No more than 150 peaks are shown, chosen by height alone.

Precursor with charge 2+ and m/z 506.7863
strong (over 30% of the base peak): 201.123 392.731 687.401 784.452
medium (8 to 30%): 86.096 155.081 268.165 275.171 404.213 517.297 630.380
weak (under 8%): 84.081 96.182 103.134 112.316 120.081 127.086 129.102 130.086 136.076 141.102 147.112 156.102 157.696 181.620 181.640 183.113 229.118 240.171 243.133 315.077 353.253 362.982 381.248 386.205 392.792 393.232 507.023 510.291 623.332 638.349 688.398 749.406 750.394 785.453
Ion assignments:
147.112,y1
275.171,y3
404.213,y4
517.297,y5
630.380,y6
687.401,y7
784.452,y8
392.731,y8++
229.118,b2
129.102,y1-H2O
130.086,y1-NH3
386.205,y4-H2O
201.123,a2
127.086,internal PG-CO
155.081,internal PG
243.133,internal IE
268.165,internal LPG
381.248,internal LPGI
510.291,internal PGIIE
84.081,imm. K-NH3
86.096,imm. L/I
393.232,y8++ M+1
785.453,y8 M+1
Interpretation: DLPGIIEGAK
Confidence in the match: 99%
Elemental formula: C45H77N11O15; Monoisotopic mass: 1011.5601 Da; Precursor mass error: -2.0 ppm; Explained intensity: 89%; Backbone bonds with an ion: 7 of 9; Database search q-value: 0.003; From protein: Developmentally-regulated G-protein 3 (DRG3, Q9SVA6); Organism: Arabidopsis thaliana

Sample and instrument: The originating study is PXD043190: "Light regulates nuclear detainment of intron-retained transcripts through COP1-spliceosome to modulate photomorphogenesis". The sample analysed here came from Arabidopsis thaliana. Digested with trypsin. These are HCD spectra acquired on Orbitrap Fusion.